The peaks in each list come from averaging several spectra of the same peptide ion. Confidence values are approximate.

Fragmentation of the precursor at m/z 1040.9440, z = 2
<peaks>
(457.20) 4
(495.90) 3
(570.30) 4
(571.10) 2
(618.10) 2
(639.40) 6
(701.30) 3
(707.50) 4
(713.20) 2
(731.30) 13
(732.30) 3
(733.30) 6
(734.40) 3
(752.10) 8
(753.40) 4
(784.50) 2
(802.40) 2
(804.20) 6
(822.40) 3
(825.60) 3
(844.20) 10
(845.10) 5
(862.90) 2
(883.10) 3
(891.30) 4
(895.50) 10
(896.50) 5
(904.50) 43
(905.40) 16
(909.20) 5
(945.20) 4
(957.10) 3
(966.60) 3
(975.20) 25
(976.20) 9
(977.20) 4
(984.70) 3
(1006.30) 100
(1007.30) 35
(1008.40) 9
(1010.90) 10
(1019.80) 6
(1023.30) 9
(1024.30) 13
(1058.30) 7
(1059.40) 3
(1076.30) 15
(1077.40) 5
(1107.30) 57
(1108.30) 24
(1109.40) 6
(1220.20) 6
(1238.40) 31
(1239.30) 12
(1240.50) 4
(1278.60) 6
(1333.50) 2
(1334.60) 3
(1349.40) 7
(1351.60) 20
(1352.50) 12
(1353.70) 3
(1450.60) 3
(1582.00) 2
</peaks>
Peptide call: C[+57.0215]IPEMVIMTPSDENEC[+57.0215]R
Assignment confidence: confident
Molecular formula: C83H137N23O31S4 | Calculated monoisotopic mass: 2079.8734 Da | Protein: 1-deoxy-D-xylulose-5-phosphate synthase (dxs, P77488) | Taxon: Escherichia coli | Order not fixed by the main ion series: C1-I2, P3-M5, D12-R17
Peak annotations:
<peaks>
(457.20) 4 "unknown"
(495.90) 3 "unknown"
(570.30) 4 "unknown"
(571.10) 2 "unknown"
(618.10) 2 "unknown"
(639.40) 6 "unknown"
(701.30) 3 "unknown"
(707.50) 4 "unknown"
(713.20) 2 "unknown"
(731.30) 13 "unknown"
(732.30) 3 "unknown"
(733.30) 6 "unknown"
(734.40) 3 "unknown"
(752.10) 8 "unknown"
(753.40) 4 "unknown"
(784.50) 2 "unknown"
(802.40) 2 "unknown"
(804.20) 6 "y6-H2O"
(822.40) 3 "y6"
(825.60) 3 "unknown"
(844.20) 10 "unknown"
(845.10) 5 "unknown"
(862.90) 2 "unknown"
(883.10) 3 "unknown"
(891.30) 4 "y7-H2O"
(895.50) 10 "y15-H2O^2"
(896.50) 5 "unknown"
(904.50) 43 "y15^2"
(905.40) 16 "unknown"
(909.20) 5 "y7"
(945.20) 4 "unknown"
(957.10) 3 "unknown"
(966.60) 3 "unknown"
(975.20) 25 "unknown"
(976.20) 9 "unknown"
(977.20) 4 "unknown"
(984.70) 3 "unknown"
(1006.30) 100 "y8"
(1007.30) 35 "y8 iso1"
(1008.40) 9 "unknown"
(1010.90) 10 "unknown"
(1019.80) 6 "unknown"
(1023.30) 9 "unknown"
(1024.30) 13 "unknown"
(1058.30) 7 "unknown"
(1059.40) 3 "unknown"
(1076.30) 15 "unknown"
(1077.40) 5 "unknown"
(1107.30) 57 "y9"
(1108.30) 24 "y9 iso1"
(1109.40) 6 "unknown"
(1220.20) 6 "unknown"
(1238.40) 31 "y10"
(1239.30) 12 "y10 iso1"
(1240.50) 4 "unknown"
(1278.60) 6 "unknown"
(1333.50) 2 "y11-H2O"
(1334.60) 3 "y11-NH3"
(1349.40) 7 "unknown"
(1351.60) 20 "y11"
(1352.50) 12 "y11 iso1"
(1353.70) 3 "unknown"
(1450.60) 3 "y12"
(1582.00) 2 "unknown"
</peaks>

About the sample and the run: The material is from Escherichia coli. Fragmentation was carried out by CID. Fragments were measured at unit resolution, so match them within 0.5 m/z.